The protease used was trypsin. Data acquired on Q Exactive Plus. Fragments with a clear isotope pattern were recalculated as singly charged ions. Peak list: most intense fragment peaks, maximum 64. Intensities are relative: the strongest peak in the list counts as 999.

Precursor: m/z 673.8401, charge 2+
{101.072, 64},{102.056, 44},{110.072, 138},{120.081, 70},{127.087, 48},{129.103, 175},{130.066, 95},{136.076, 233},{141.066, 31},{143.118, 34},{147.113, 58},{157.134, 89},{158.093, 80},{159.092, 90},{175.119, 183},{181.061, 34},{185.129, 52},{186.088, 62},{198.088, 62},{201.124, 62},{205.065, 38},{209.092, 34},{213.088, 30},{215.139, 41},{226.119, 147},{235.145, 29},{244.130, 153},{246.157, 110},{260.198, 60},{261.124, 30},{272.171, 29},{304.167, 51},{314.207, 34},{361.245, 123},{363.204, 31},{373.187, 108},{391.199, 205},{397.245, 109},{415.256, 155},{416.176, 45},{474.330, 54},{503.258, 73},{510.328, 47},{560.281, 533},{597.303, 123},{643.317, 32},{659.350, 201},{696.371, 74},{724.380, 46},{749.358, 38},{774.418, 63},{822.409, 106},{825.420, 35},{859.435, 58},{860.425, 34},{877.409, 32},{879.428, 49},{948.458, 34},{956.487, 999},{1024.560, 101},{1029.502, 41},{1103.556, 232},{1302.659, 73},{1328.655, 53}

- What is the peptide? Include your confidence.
    DKFPYVGTTYR (0.99)

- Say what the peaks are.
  [(956.487, "y8"), (136.076, "Y immonium"), (1103.556, "y9"), (391.199, "b3"), (175.119, "y1"), (244.130, "b2"), (226.119, "b2-H2O"), (597.303, "y5"), (373.187, "b3-H2O"), (158.093, "y1-NH3"), (696.371, "y6"), (120.081, "F immonium"), (859.435, "y7"), (363.204, "a3"), (261.124, "int PY")]